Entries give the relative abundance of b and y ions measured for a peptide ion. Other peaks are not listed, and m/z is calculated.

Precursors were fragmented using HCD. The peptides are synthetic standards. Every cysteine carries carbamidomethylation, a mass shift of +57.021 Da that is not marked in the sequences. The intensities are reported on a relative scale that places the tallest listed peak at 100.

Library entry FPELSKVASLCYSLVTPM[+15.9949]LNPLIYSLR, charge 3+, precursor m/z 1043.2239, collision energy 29
175.119 6 y1
245.128 6 b2
288.203 4 y2
374.171 10 b3
375.235 15 y3
431.263 2 y7^2
487.255 8 b4
538.298 36 y4
574.287 6 b5
616.821 5 b11^2
618.344 2 y10^2
651.382 9 y5
666.871 96 y11^2
698.352 6 b12^2
702.382 9 b6
717.395 30 y12^2
741.869 22 b13^2
764.466 3 y6
766.929 2 y13^2
798.411 11 b14^2
801.451 11 b7
847.945 5 b15^2
861.519 50 y7
872.488 14 b8
898.469 9 b16^2
959.520 7 b9
975.562 26 y8
1072.604 11 b10
1088.646 17 y9
1232.634 6 b11
1235.682 5 y10
1332.734 100 y11
1395.698 5 b12
1433.782 39 y12
1482.730 6 b13
1532.850 13 y13
1595.814 5 b14
1645.935 2 y14
1694.882 7 b15
1795.930 7 b16

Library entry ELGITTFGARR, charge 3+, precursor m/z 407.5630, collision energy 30
175.119 9 y1
230.143 1 y4^2
243.134 2 b2
303.677 7 y5^2
354.201 16 y6^2
404.725 100 y7^2
459.279 5 y4
461.267 8 y8^2
489.778 86 y9^2
546.320 6 y10^2
606.347 5 y5
707.395 2 y6
808.442 2 y7

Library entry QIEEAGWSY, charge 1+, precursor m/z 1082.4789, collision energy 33
182.081 10 y1
242.150 92 b2
269.113 56 y2
371.193 89 b3
500.235 100 b4
571.272 50 b5
583.251 29 y5
628.294 65 b6
814.373 37 b7
901.405 31 b8

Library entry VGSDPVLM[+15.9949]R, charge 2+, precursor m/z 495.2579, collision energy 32
157.097 34 b2
175.119 7 y1
244.129 10 b3
316.183 55 y5^2
322.154 6 y2
359.156 20 b4
373.697 5 y6^2
417.213 1 y7^2
435.238 15 y3
456.209 2 b5
534.307 10 y4
631.360 100 y5
668.361 1 b7
746.387 10 y6
815.397 1 b8
833.419 14 y7
890.440 35 y8

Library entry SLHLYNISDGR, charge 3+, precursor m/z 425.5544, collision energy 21
174.087 1 y3^2
175.119 1 y1
201.123 1 b2
217.603 8 y4^2
232.140 26 y2
274.145 4 y5^2
307.668 1 b5^2
331.167 1 y6^2
338.182 4 b3
347.167 35 y3
364.690 10 b6^2
421.232 4 b7^2
434.199 100 y4
451.266 5 b4
464.748 3 b8^2
537.770 1 y9^2
547.283 10 y5
614.330 7 b5
661.326 1 y6
728.373 44 b6
841.457 4 b7